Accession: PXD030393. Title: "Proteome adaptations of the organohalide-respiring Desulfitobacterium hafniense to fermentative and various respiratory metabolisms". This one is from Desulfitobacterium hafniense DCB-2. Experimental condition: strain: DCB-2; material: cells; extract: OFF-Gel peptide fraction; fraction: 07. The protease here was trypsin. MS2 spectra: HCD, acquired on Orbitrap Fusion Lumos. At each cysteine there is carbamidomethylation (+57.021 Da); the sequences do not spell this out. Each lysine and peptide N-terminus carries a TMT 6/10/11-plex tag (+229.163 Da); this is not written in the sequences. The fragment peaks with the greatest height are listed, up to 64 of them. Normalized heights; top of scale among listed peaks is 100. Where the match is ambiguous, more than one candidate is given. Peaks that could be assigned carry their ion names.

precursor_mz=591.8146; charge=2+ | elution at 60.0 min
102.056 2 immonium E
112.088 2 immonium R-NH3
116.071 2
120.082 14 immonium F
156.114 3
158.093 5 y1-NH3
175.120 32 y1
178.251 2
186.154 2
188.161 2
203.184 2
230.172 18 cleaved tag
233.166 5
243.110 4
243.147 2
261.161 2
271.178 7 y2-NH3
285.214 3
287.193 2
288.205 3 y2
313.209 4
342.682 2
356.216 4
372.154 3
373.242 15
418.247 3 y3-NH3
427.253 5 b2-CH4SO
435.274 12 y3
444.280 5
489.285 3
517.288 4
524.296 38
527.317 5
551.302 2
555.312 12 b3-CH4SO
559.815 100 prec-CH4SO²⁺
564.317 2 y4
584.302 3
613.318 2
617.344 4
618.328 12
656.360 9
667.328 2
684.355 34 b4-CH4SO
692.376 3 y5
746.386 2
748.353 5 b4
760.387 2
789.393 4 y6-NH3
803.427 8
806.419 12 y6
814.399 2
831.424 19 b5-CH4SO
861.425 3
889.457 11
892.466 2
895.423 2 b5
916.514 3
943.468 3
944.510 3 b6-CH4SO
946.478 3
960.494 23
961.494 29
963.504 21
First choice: M[Oxidation]NQEFIR
Match probability: 0.99
Theoretical neutral mass: 1181.6066 Da
Matched intensity: 54%
Bond coverage: 6 of 6
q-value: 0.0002
Taxon: Desulfitobacterium hafniense
Observed mass: 1181.615 Da